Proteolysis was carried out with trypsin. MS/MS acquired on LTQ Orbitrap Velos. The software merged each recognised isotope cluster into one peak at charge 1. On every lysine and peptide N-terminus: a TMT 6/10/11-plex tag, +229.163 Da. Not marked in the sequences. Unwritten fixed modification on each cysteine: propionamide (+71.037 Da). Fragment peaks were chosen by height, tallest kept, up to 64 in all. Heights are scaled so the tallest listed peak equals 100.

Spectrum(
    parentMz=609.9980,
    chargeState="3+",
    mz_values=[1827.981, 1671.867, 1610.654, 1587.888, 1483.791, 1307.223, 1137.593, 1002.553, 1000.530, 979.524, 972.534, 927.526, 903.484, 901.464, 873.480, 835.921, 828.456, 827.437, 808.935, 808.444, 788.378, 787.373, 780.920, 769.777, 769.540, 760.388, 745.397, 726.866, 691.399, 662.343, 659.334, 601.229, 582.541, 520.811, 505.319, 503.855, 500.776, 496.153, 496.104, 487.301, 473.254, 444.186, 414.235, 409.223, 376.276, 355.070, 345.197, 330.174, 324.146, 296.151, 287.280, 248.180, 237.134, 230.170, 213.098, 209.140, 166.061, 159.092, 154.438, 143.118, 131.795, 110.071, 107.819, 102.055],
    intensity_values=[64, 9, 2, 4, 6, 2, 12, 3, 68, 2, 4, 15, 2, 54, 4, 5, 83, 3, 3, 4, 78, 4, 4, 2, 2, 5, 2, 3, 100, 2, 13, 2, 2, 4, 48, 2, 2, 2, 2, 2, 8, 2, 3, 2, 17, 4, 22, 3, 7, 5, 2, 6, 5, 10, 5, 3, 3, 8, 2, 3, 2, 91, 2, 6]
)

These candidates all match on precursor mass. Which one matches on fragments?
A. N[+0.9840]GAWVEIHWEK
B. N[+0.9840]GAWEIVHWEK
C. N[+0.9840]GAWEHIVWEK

N[+0.9840]GAWEIVHWEK, labeled B.

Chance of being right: 99%
Peak assignments:
y1 376.276
y2 505.319
y3 691.399
y4 828.456
y5 927.526
y6(2+) 520.811
y10 1483.791
b1 345.197
b3 473.254
b4 659.334
b5 788.378
b6 901.464
b7 1000.530
b8 1137.593
b9(2+) 662.343
b10(2+) 726.866
a5 760.388
a7 972.534
precursor 1827.981
internal VH-CO 209.140
internal VH 237.134
internal HW-CO 296.151
internal HW 324.146
internal GAWE 444.186
E immonium 102.055
H immonium 110.071
W immonium 159.092
whole tag 230.170